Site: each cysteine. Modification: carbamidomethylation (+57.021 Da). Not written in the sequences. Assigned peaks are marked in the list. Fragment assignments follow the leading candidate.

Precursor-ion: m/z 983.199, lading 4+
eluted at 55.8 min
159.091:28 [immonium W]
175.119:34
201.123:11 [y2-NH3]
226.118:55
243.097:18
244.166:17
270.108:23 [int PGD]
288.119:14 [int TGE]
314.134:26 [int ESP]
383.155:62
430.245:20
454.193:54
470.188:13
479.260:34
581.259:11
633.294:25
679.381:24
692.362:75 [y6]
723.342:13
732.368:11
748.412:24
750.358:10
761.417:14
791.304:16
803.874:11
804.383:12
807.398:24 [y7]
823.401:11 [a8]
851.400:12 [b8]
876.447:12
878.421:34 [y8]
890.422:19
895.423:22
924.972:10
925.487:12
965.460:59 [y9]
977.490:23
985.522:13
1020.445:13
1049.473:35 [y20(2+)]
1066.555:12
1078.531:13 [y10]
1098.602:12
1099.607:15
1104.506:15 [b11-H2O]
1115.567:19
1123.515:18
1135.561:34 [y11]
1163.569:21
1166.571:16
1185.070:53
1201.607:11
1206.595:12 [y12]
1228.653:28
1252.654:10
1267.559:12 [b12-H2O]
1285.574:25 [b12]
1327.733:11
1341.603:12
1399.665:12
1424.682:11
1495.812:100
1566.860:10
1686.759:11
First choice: YLGPFSGESPSYLTGEFPGDYGWDTAGLSADPETFAK (90%)
Chemical formula: C181H249N39O60 | Intensity explained: 32% | Backbone bonds with an ion: 10 of 36 | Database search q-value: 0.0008 | Neutral mass: 3928.767 Da

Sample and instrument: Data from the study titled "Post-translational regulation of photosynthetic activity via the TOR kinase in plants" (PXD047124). The sample was taken from Nicotiana benthamiana. Protease for the digest: trypsin. Tandem mass spectra were obtained on Q Exactive by means of HCD fragmentation.